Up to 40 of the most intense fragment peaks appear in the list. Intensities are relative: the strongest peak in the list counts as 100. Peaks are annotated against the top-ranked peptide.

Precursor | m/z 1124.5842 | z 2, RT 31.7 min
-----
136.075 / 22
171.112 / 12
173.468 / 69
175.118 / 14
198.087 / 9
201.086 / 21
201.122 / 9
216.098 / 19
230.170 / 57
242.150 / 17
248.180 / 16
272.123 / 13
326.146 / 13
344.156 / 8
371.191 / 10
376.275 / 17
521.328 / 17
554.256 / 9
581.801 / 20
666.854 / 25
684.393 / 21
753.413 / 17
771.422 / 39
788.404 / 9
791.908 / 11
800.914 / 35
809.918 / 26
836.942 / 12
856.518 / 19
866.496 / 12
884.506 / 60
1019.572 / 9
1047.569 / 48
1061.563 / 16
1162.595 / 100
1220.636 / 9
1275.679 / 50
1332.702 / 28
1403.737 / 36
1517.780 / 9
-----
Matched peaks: b2 521.33 | b3 684.39 | b4 771.42 | b5 884.51 | b6 1047.57 | b7 1162.60 | b8 1275.68 | b9 1332.70 | b9++ 666.85 | b10 1403.74 | b11 1517.78 | b12++ 809.92 | y3-H2O 272.12 | b4-H2O 753.41 | b5-H2O 866.50 | b12-H2O++ 800.91 | a6 1019.57 | int. LG 171.11 | int. NT-H2O 198.09 | int. AE 201.09 | int. SI 201.12 | int. NT 216.10 | int. LGA 242.15 | int. GANT 344.16 | int. GLAE 371.19 | immonium Y 136.08 | intact tag 230.17
Best match: K(+229.16)YYSIYDLGANTVGLAEAA [probable, 90%]; else (+229.16)-KYYSIYDLGANTVGLAEAA [unlikely, 10%]
The fragments leave the site open.
Elemental formula: C100[13C]4H159N22[15N]O32
Explained intensity: 76%
Backbone bonds with an ion: 11 of 18
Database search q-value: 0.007
Protein match: Aspartic-type endopeptidase-like protein (CTHT_0016370, G0S288)
Observed mass: 2247.154 Da
Residues whose order the peaks leave open: K1-Y2, V13-A19

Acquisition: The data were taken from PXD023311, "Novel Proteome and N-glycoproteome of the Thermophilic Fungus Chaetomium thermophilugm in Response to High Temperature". Source organism: Thermochaetoides thermophila. The digestion used trypsin. Mass spectrometer: Q Exactive Plus. Fragmentation method: HCD.